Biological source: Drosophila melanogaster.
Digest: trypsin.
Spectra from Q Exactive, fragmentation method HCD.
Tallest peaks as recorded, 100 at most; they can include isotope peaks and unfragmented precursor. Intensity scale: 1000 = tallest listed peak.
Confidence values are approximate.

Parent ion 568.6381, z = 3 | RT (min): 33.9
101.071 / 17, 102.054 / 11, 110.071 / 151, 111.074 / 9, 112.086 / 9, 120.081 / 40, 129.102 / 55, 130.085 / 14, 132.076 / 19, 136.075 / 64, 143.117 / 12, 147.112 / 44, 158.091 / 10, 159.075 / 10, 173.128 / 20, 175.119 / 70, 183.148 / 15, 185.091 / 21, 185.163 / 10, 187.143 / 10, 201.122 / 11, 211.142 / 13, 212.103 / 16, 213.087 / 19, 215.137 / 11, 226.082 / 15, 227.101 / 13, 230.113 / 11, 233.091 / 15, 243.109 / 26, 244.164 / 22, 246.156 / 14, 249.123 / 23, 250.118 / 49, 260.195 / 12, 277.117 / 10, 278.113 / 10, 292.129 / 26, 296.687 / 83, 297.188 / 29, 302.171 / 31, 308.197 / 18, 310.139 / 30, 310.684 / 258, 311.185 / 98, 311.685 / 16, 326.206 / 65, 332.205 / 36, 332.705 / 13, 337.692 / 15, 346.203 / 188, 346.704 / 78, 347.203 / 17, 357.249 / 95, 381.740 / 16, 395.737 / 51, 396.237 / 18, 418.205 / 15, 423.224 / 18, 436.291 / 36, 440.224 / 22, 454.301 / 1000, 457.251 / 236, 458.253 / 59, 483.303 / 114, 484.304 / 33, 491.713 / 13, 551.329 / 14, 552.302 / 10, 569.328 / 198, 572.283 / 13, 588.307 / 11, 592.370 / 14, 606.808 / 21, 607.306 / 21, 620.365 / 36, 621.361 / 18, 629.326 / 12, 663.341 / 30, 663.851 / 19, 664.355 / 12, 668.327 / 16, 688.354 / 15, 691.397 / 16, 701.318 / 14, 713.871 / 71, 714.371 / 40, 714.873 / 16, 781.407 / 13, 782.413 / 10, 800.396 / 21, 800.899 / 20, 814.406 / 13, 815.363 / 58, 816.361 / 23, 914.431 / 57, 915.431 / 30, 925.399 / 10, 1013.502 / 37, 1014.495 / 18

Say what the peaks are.
175.12  y1 +R
246.16  y2 +A
457.25  y4 +PN
572.28  y5 +D
701.32  y6 +E
815.36  y7 +N
914.43  y8 +V
1013.50  y9 +V
668.33  y12++ +NHA
483.30  b4
620.37  b5 +H
310.68  b5++
691.40  b6 +A
346.20  b6++
395.74  b7++ +V
158.09  y1-NH3
440.22  y4-NH3
302.17  b5-NH3++
337.69  b6-NH3++
663.85  b12-H2O++
592.37  a5
102.05  imm E
110.07  imm H
112.09  imm R-NH3
111.07  imm H M+1
311.19  b5++ M+1
311.69  b5++ M+2
346.70  b6++ M+1
347.20  b6++ M+2
396.24  b7++ M+1
458.25  y4 M+1
484.30  b4 M+1
664.36  b12-H2O++ M+1
816.36  y7 M+1
915.43  y8 M+1

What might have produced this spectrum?
- RIVNHAVVNEDPNAR 99%

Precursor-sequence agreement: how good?
That is an error of +3.6 ppm, since the calculated m/z is 568.6360.